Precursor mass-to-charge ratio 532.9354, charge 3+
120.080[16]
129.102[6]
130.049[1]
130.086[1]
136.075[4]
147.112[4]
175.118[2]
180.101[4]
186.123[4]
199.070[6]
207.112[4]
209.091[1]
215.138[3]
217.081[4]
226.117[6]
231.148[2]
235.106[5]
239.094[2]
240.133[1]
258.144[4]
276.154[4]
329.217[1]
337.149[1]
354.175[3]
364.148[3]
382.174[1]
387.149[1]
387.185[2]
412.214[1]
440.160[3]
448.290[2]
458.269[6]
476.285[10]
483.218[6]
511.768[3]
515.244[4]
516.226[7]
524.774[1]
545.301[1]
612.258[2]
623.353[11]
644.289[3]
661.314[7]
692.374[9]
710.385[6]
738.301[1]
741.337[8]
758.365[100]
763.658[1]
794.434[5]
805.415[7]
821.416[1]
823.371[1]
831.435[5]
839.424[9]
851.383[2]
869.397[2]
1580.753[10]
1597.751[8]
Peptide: KLSFFSEPQQEEK (prob. 99%)
PTMs: none; Chemical formula: C72H109N17O24; Theoretical neutral mass: 1595.7831 Da; Precursor error: +0.8 ppm; Matched intensity: 78%; Cleavages seen: 8 of 12; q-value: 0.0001; From protein: Protein TIC 214 (TIC214, P56785); Organism: Arabidopsis thaliana; Neutral mass: 1595.784 Da; Order not fixed by the main ion series: K1-S3, Q9-E11
Ion assignments: 120.080 -> immonium F | 129.102 -> y1-H2O+ | 130.086 -> y1-NH3+ | 147.112 -> y1+ | 199.070 -> SE-H2O internal | 207.112 -> SF-CO internal | 217.081 -> SE internal | 226.117 -> PQ internal | 235.106 -> SF internal | 258.144 -> y2-H2O+ | 276.154 -> y2+ | 329.217 -> b3+ | 354.175 -> PQQ internal | 364.148 -> FSE internal | 382.174 -> SFF internal | 387.149 -> QEE internal | 387.185 -> y3-H2O+ | 448.290 -> a4+ | 458.269 -> b4-H2O+ | 476.285 -> b4+ | 483.218 -> EPQQ internal | 515.244 -> y4-H2O+ | 516.226 -> y4-NH3+ | 612.258 -> PQQEE internal | 623.353 -> b5+ | 644.289 -> y5-NH3+ | 661.314 -> y5+ | 692.374 -> b6-H2O+ | 710.385 -> b6+ | 741.337 -> y6-NH3+ | 758.365 -> y6+ | 821.416 -> b7-H2O+ | 839.424 -> b7+ | 869.397 -> y7-H2O+

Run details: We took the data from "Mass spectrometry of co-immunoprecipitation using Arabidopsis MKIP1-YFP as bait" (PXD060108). The sample is from Arabidopsis thaliana. The proteins underwent trypsin digestion. MS used: Q Exactive. The peak lists were processed by MaxQuant, which moves fragments of known charge to their 1+ m/z.